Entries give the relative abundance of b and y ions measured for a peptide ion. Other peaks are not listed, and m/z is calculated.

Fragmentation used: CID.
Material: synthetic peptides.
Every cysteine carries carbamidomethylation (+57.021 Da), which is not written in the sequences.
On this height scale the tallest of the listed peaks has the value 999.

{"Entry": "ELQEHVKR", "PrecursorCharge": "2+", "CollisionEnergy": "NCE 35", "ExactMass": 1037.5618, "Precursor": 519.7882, "peaks": [[175.119,350,"y1"],[243.134,562,"b2"],[270.174,71,"y4^2"],[303.214,304,"y2"],[319.151,159,"b5^2"],[368.685,60,"b6^2"],[371.193,113,"b3"],[398.725,579,"y6^2"],[402.282,266,"y3"],[455.267,999,"y7^2"],[500.235,236,"b4"],[539.341,465,"y4"],[637.294,157,"b5"],[668.384,455,"y5"],[736.362,206,"b6"],[796.442,522,"y6"],[864.457,208,"b7"],[909.526,76,"y7"]]}

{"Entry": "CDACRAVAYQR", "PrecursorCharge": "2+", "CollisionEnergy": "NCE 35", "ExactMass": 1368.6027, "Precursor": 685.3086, "peaks": [[276.065,16,"b2"],[303.178,16,"y2"],[347.102,20,"b3"],[354.195,4,"y6^2"],[417.173,2,"b7^2"],[432.246,21,"y7^2"],[452.692,6,"b8^2"],[466.241,27,"y3"],[507.133,6,"b4"],[512.261,19,"y8^2"],[534.224,4,"b9^2"],[537.278,71,"y4"],[547.780,999,"y9^2"],[598.253,11,"b10^2"],[605.293,16,"y10^2"],[636.346,67,"y5"],[663.234,65,"b5"],[707.383,84,"y6"],[734.271,11,"b6"],[833.339,60,"b7"],[863.485,3,"y7"],[904.376,64,"b8"],[1023.515,4,"y8"],[1067.440,63,"b9"],[1094.552,2,"y9"],[1195.498,89,"b10"]]}

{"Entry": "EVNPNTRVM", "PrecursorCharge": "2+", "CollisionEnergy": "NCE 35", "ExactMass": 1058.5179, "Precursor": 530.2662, "peaks": [[150.058,25,"y1"],[229.118,158,"b2"],[249.127,139,"y2"],[310.663,12,"y5^2"],[343.161,225,"b3"],[359.189,587,"y6^2"],[405.228,234,"y3"],[406.206,86,"b7^2"],[416.211,999,"y7^2"],[440.214,19,"b4"],[455.741,249,"b8^2"],[506.276,157,"y4"]]}

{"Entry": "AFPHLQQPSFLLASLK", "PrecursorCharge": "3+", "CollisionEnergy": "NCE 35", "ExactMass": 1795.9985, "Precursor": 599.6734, "peaks": [[219.113,77,"b2"],[227.116,2,"b4^2"],[260.197,5,"y2"],[266.179,3,"y5^2"],[316.166,1,"b3"],[322.721,5,"y6^2"],[347.229,35,"y3"],[396.255,17,"y7^2"],[411.716,159,"b7^2"],[418.266,52,"y4"],[439.771,3,"y8^2"],[453.224,10,"b4"],[460.243,30,"b8^2"],[488.297,404,"y9^2"],[503.759,91,"b9^2"],[531.350,100,"y5"],[552.327,34,"y10^2"],[566.309,15,"b5"],[577.293,57,"b10^2"],[633.835,94,"b11^2"],[644.434,106,"y6"],[672.898,9,"y12^2"],[690.377,60,"b12^2"],[694.367,64,"b6"],[725.896,44,"b13^2"],[741.427,8,"y13^2"],[769.412,15,"b14^2"],[789.954,999,"y14^2"],[791.503,302,"y7"],[822.426,199,"b7"],[825.954,9,"b15^2"],[863.488,5,"y15^2"],[878.535,43,"y8"],[919.478,1,"b8"],[975.587,202,"y9"],[1006.510,14,"b9"],[1103.646,5,"y10"],[1153.579,5,"b10"],[1231.704,1,"y11"],[1266.663,2,"b11"],[1344.789,2,"y12"]]}

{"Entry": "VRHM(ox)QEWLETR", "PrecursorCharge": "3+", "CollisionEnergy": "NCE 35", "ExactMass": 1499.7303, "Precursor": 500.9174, "peaks": [[175.119,39,"y1"],[197.121,31,"b3^2"],[203.108,2,"y3^2"],[256.177,81,"b2"],[259.650,23,"y4^2"],[270.639,65,"b4^2"],[276.167,793,"y2"],[334.668,284,"b5^2"],[352.690,84,"y5^2"],[393.236,260,"b3"],[399.190,773,"b6^2"],[405.209,484,"y3"],[417.211,4,"y6^2"],[481.241,72,"y7^2"],[492.229,621,"b7^2"],[518.293,689,"y4"],[540.271,144,"b4"],[548.771,294,"b8^2"],[554.758,204,"y8^2"],[613.293,999,"b9^2"],[623.288,171,"y9^2"],[663.817,17,"b10^2"],[668.330,55,"b5"],[701.338,25,"y10^2"],[704.373,792,"y5"],[797.372,160,"b6"],[833.415,192,"y6"],[961.474,45,"y7"],[983.452,35,"b7"],[1096.536,7,"b8"],[1108.509,4,"y8"]]}

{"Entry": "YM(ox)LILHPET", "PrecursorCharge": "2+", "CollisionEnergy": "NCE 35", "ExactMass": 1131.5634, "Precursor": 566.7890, "peaks": [[242.114,2,"y4^2"],[249.108,7,"y2"],[311.106,342,"b2"],[346.161,258,"y3"],[355.198,4,"y6^2"],[394.212,7,"b6^2"],[411.740,4,"y7^2"],[424.190,223,"b3"],[442.739,13,"b7^2"],[483.220,151,"y4"],[485.257,76,"y8^2"],[507.260,305,"b8^2"],[537.274,172,"b4"],[596.304,262,"y5"],[650.358,74,"b5"],[709.388,320,"y6"],[787.417,271,"b6"],[822.472,999,"y7"],[884.470,11,"b7"],[969.507,35,"y8"],[1013.512,24,"b8"]]}

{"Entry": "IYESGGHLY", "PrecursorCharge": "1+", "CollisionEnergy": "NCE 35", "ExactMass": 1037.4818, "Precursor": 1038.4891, "peaks": [[295.165,1,"y2"],[406.197,6,"b3"],[432.224,46,"y3"],[489.246,16,"y4"],[493.229,5,"b4"],[546.267,36,"y5"],[550.251,2,"b5"],[607.272,8,"b6"],[633.299,138,"y6"],[744.331,568,"b7"],[762.342,75,"y7"],[857.415,999,"b8"],[925.405,27,"y8"]]}

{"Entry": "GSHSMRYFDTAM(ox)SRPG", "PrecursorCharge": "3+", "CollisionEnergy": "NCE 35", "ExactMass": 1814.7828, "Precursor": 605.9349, "peaks": [[173.092,19,"y2"],[185.079,7,"b4^2"],[282.120,49,"b3"],[282.134,49,"y5^2"],[317.652,47,"y6^2"],[328.650,36,"b6^2"],[329.193,36,"y3"],[368.176,36,"y7^2"],[369.152,48,"b4"],[410.182,90,"b7^2"],[416.225,136,"y4"],[425.690,43,"y8^2"],[483.716,131,"b8^2"],[499.224,133,"y9^2"],[500.192,91,"b5"],[541.230,414,"b9^2"],[563.261,278,"y5"],[580.756,154,"y10^2"],[591.753,173,"b10^2"],[627.272,208,"b11^2"],[634.298,120,"y6"],[656.293,33,"b6"],[658.806,96,"y11^2"],[700.790,76,"b12^2"],[724.326,300,"y12^2"],[735.345,293,"y7"],[744.306,34,"b13^2"],[767.842,999,"y13^2"],[819.357,29,"b7"],[822.356,273,"b14^2"],[836.372,104,"y14^2"],[850.372,106,"y8"],[966.425,34,"b8"],[997.441,20,"y9"],[1081.452,39,"b9"],[1160.504,5,"y10"],[1182.500,10,"b10"],[1253.537,4,"b11"]]}

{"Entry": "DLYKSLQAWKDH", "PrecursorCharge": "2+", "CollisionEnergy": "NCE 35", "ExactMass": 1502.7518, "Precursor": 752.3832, "peaks": [[460.248,97,"b8^2"],[520.277,101,"b4"],[556.796,446,"y9^2"],[585.278,718,"y4"],[656.315,890,"y5"],[674.848,999,"b11^2"],[694.870,768,"y11^2"],[720.393,978,"b6"],[784.374,88,"y6"],[848.451,117,"b7"],[897.458,133,"y7"],[919.488,285,"b8"],[984.490,943,"y8"],[1105.568,252,"b9"],[1233.663,669,"b10"],[1275.648,95,"y10"],[1348.690,183,"b11"]]}

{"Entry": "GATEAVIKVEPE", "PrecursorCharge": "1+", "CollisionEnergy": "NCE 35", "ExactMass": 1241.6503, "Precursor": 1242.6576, "peaks": [[359.156,1,"b4"],[374.156,1,"y3"],[430.193,10,"b5"],[473.224,1,"y4"],[529.262,75,"b6"],[601.319,57,"y5"],[642.346,122,"b7"],[714.403,37,"y6"],[770.441,40,"b8"],[813.472,7,"y7"],[869.509,520,"b9"],[884.509,14,"y8"],[998.552,999,"b10"],[1013.551,3,"y9"],[1095.604,29,"b11"],[1114.599,5,"y10"],[1185.636,1,"y11"]]}

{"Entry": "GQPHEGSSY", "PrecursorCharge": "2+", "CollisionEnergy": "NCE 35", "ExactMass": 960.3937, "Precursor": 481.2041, "peaks": [[182.081,123,"y1"],[186.087,320,"b2"],[269.113,68,"y2"],[275.124,1,"b5^2"],[303.635,2,"b6^2"],[340.138,12,"y6^2"],[347.151,11,"b7^2"],[356.145,17,"y3"],[388.664,75,"y7^2"],[390.667,82,"b8^2"],[413.167,7,"y4"],[420.199,21,"b4"],[542.209,19,"y5"],[549.242,16,"b5"],[606.263,20,"b6"],[679.268,6,"y6"],[693.295,75,"b7"],[776.321,999,"y7"],[780.327,155,"b8"]]}